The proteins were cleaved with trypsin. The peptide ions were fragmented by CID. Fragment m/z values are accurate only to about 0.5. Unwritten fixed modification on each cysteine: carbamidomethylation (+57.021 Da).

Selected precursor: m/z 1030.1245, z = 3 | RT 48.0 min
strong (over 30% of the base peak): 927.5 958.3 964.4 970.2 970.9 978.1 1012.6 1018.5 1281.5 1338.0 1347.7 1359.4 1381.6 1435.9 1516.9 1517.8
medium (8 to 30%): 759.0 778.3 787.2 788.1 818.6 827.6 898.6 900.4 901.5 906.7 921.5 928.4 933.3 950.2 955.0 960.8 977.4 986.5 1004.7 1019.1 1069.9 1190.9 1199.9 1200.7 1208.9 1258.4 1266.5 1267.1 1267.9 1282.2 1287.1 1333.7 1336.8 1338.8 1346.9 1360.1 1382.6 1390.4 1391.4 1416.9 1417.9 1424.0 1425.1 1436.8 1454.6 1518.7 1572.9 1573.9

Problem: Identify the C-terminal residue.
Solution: Y, that is, tyrosine.

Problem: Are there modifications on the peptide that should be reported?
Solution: No, none to report.

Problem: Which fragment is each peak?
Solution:
ion	m/z
y11^2	759.0
b12^2	787.2
y12^2	827.6
b21^3	927.5
b22^3	970.2
y16^2	1069.9
b18^2 or y18-H2O^2	1199.9
y18^2 or b9	1208.9
y19^2	1266.5
b19^2	1281.5
b10	1336.8
b20^2	1346.9
y20^2	1359.4
b21^2	1390.4
y21^2	1424.0
b11	1435.9
b11 13C	1436.8
b22^2	1454.6
y11	1516.9
y11 13C	1517.8
b12	1572.9
b12 13C	1573.9

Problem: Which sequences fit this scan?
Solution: EIEWDMFRTQVHPWEREQYMSQY (99%)

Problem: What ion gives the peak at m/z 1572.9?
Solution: Peak at m/z 1572.9, assigned b12: the first 12 residues (EIEWDMFRTQVH), charge 1+.

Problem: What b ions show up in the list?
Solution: b10, b11, b12, b19, b20, b21 and b22.

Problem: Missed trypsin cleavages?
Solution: 2 skipped, after R8 and R16.

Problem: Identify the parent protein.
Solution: Glutamine synthetase (glnA, P12425), residues 422 to 444.